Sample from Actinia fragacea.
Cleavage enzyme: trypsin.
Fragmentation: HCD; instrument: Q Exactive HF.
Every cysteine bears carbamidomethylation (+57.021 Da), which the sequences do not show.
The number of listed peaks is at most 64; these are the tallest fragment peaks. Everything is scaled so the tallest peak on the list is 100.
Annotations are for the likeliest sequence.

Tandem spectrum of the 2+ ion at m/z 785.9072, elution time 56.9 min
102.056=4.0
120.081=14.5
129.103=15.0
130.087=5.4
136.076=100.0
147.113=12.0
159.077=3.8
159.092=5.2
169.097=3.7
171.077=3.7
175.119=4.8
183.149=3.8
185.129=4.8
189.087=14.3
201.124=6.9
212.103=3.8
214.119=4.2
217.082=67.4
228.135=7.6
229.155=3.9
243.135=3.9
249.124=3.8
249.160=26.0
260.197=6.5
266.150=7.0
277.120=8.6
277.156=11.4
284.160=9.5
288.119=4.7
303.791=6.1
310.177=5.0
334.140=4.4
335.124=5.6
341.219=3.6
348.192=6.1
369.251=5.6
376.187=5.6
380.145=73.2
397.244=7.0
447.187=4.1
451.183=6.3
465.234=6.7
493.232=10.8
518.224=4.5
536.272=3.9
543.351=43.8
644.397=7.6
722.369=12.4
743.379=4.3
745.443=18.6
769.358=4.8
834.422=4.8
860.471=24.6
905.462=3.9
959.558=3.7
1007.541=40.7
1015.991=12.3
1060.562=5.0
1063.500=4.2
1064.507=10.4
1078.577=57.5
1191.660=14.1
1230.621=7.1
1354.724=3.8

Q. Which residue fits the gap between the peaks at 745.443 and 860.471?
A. A difference of 115.028 is observed; it matches aspartate (D), residue mass 115.027.

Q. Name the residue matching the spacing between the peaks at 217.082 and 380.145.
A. The gap equals 163.063 and corresponds to tyrosine (Y), which has a residue mass of 163.063.

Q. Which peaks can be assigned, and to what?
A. 147.11: y1+; 260.20: y2+; 543.35: y5+; 644.40: y6+; 745.44: y7+; 860.47: y8+; 1007.54: y9+; 1078.58: y10+; 1191.66: y11+; 1354.72: y12+; 217.08: b2+; 380.15: b3+; 493.23: b4+; 129.10: y1-H2O+; 130.09: y1-NH3+; 1060.56: y10-H2O+; 189.09: a2+; 465.23: a4+; 185.13: int. IA; 249.16: int. YI-CO; 266.15: int. PSV-H2O; 277.16: int. YI; 284.16: int. PSV; 334.14: int. AFD; 348.19: int. YIA; 397.24: int. PSVI; 102.06: imm E; 120.08: imm F; 136.08: imm Y

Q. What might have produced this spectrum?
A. SEYIAFDTTPSVIK
Reliability: very strong
Could also be: none found

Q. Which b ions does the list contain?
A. b2, b3 and b4.